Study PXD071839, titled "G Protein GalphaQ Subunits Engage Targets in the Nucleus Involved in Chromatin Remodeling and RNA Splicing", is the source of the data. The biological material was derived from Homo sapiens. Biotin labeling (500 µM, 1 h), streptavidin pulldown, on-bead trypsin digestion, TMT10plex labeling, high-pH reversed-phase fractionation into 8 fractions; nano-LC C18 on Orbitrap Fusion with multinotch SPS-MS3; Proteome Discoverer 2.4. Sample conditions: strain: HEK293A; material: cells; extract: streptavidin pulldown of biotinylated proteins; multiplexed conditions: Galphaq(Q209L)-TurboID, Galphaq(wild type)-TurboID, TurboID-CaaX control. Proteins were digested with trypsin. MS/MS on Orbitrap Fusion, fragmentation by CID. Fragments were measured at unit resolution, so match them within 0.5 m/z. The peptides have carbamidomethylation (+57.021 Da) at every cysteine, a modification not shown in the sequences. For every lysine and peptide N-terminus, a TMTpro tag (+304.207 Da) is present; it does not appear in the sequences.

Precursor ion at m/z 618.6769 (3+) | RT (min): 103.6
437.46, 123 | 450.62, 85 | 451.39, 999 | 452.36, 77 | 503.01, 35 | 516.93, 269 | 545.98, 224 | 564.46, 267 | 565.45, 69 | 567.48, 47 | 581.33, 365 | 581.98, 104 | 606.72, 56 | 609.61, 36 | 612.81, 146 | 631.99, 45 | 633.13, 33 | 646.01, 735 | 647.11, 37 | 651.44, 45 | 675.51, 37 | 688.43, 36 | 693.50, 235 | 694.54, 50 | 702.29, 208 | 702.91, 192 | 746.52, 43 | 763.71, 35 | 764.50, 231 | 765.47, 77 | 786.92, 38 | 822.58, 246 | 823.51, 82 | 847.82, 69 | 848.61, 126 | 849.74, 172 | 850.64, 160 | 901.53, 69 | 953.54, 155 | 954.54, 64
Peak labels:
y1 +K: 451.39
y2 +L: 564.46
y3 +E: 693.50
y4 +E: 822.58
y5 +M: 953.54
y6(2+) +H: 545.98
b3 +QMS: 651.44
b4 +I: 764.50
b5 +H: 901.53
b6(2+) +M: 516.93
b7(2+) +E: 581.33
y3-H2O: 675.51
b4-H2O: 746.52
y8(2+) or b8(2+): 646.01
b9(2+) or y9-H2O(2+): 702.29
p-H2O(3+): 612.81
y1+i: 452.36
y2+i: 565.45
y3+i: 694.54
b4+i: 765.47
y4+i: 823.51
y5+i: 954.54
Likeliest peptide: QMSIHMEELK
Probability correct: 99%
Calculated monoisotopic mass: 1853.0036 Da | Precursor error: +2.8 ppm | Protein's organism: Homo sapiens | Residues the ladder does not order: Q1-S3